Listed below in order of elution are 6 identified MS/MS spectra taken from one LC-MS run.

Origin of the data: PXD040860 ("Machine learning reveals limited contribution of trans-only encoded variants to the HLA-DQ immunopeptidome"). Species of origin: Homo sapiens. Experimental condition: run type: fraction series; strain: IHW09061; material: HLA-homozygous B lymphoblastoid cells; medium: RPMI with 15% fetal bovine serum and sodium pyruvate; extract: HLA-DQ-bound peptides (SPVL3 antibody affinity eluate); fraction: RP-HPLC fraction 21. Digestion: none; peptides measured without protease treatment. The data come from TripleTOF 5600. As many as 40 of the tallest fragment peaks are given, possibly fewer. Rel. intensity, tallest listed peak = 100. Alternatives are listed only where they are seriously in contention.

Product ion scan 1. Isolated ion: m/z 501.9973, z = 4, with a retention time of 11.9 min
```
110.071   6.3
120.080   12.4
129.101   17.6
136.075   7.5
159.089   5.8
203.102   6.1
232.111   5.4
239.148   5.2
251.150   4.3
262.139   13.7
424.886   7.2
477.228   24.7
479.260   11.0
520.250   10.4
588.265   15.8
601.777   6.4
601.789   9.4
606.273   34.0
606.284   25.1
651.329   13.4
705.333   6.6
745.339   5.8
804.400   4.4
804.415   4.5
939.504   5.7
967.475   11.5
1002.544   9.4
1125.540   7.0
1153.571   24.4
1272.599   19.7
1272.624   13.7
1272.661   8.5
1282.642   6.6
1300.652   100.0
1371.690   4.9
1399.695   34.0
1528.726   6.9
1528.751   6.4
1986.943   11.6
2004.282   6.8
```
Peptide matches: {"GSGSKHLHYWFVESQKD": "strong"}
Error: +5.5 ppm; Protein: Lysosomal protective protein (CTSA, P10619); Taxon: Homo sapiens
Interpreted peaks: immonium H 110.071 | immonium F 120.080 | immonium Y 136.075 | immonium W 159.089 | int(HL) 251.150 | y2 262.139 | y4 477.228 | y5-H2O 588.265 | y5 606.273 | y6 705.333 | b8 804.415 | b9 967.475 | b10 1153.571 | a11 1272.624 | b11-H2O 1282.642 | b11 1300.652 | a12 1371.690 | b12 1399.695 | b13 1528.726

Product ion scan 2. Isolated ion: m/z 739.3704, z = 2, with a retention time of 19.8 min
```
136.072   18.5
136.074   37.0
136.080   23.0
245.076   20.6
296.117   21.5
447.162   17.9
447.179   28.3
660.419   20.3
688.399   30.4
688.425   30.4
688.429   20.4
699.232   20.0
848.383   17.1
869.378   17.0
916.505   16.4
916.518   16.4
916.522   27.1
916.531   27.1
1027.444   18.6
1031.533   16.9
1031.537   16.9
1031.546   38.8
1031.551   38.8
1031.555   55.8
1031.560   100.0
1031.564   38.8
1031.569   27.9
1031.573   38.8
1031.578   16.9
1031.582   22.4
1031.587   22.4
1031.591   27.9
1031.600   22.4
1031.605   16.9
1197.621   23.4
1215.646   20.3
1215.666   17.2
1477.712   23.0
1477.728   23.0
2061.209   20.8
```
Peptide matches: {"RVVLGYLDDPSED": "strong"}
Error: +11.2 ppm; Protein: Phospholipase D1 (PLD1, Q13393); Taxon: Homo sapiens
Interpreted peaks: immonium Y 136.074 | y2-H2O 245.076 | y4 447.179 | a6 660.419 | b6 688.425 | b8 916.522 | b9 1031.551 | b11-H2O 1197.621 | b11 1215.646 | p 1477.728

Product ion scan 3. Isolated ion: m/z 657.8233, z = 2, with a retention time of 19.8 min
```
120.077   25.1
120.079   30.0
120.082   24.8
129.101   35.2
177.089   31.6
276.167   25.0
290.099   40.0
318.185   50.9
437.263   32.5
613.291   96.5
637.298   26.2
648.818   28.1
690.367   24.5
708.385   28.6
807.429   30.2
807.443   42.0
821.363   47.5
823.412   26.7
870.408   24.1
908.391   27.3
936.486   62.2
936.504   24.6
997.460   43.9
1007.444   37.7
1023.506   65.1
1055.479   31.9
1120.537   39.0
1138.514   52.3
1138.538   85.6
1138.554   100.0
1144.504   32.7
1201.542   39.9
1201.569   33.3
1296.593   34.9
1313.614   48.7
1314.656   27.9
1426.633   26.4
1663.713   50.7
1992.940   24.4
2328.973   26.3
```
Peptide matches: {"IGFFKDVESDSA": "very strong"}
Error: +13.8 ppm; Protein: Protein disulfide-isomerase (P4HB, P07237); Taxon: Homo sapiens
Interpreted peaks: immonium F 120.082 | y2 177.089 | int(FK) 276.167 | int(SDS) 290.099 | b3 318.185 | b11++ 613.291 | p-H2O++ 648.818 | b6-H2O 690.367 | b6 708.385 | b7 807.443 | b8 936.486 | y9 997.460 | b9 1023.506 | b10-H2O 1120.537 | b10 1138.538 | y10 1144.504 | y11 1201.542

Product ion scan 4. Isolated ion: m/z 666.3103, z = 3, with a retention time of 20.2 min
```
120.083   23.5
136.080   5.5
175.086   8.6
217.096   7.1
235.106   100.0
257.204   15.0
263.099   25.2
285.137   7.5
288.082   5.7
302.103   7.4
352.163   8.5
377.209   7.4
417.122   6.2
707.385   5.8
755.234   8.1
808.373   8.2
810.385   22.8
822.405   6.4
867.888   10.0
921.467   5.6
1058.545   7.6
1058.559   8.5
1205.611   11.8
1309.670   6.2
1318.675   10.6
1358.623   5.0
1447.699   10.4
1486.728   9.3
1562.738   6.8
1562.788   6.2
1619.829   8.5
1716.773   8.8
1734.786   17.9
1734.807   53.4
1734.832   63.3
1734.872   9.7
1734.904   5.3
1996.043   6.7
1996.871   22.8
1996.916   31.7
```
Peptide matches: {"DFDGDEIFHVDMAKKET": "very strong"}
Error: +10.3 ppm; Protein: HLA class II histocompatibility antigen, DR alpha chain (HLA-DRA, P01903); Taxon: Homo sapiens
Interpreted peaks: immonium F 120.083 | a2 235.106 | b2 263.099 | int(FH) 285.137 | int(DGD) 288.082 | int(GDE) 302.103 | int(HVD) 352.163 | y3 377.209 | int(DGDE) 417.122 | y6 707.385 | y14++ 810.385 | y7 822.405 | y15++ 867.888 | y8 921.467 | y9 1058.545 | y10 1205.611 | y11 1318.675 | y12 1447.699 | y13 1562.738 | y14 1619.829 | y15-H2O 1716.773 | y15 1734.807 | p 1996.916

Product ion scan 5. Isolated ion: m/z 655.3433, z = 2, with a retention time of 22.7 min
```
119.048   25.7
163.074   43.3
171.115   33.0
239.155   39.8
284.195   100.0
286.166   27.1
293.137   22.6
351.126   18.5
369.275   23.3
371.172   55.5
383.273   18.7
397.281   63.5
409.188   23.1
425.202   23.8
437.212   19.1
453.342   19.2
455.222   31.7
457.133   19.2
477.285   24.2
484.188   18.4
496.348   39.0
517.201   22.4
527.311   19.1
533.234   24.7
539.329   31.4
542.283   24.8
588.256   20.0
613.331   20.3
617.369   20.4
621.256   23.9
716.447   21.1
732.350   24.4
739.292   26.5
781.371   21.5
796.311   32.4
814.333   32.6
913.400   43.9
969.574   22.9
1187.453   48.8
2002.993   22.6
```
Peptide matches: {"AVLLVGYGTDSASG": "strong"}
Error: +12.1 ppm; Protein: Dipeptidyl peptidase 1 (CTSC, P53634); Taxon: Homo sapiens
Interpreted peaks: y2 163.074 | b2 171.115 | b3 284.195 | int(LLVG) 383.273 | b4 397.281 | b5 496.348 | b7 716.447 | y8-H2O 739.292 | y9-H2O 796.311 | y9 814.333 | y10 913.400

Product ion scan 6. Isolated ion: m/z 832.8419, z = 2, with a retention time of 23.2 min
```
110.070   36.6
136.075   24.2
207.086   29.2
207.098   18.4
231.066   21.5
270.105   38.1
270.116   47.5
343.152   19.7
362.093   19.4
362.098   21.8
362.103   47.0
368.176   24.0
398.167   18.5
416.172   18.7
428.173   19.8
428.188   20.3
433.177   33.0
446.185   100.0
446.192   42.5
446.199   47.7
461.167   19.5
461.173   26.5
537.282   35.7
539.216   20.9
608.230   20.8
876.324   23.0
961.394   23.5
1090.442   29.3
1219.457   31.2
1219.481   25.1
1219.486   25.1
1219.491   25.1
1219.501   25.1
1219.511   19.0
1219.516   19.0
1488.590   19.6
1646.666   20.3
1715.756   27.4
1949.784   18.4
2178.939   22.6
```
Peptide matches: {"DDMVFMHVDEPGDTG": "very strong"}
Error: +11.9 ppm; Protein: Sortilin (SORT1, Q99523); Taxon: Homo sapiens
Interpreted peaks: immonium H 110.070 | b2 231.066 | int(PGD) 270.105 | b3 362.103 | int(MHV) 368.176 | int(FMH) 416.172 | y5-H2O 428.173 | a4 433.177 | y5 446.185 | b4 461.173 | b5 608.230 | b7 876.324 | b9 1090.442 | b10 1219.481 | b13 1488.590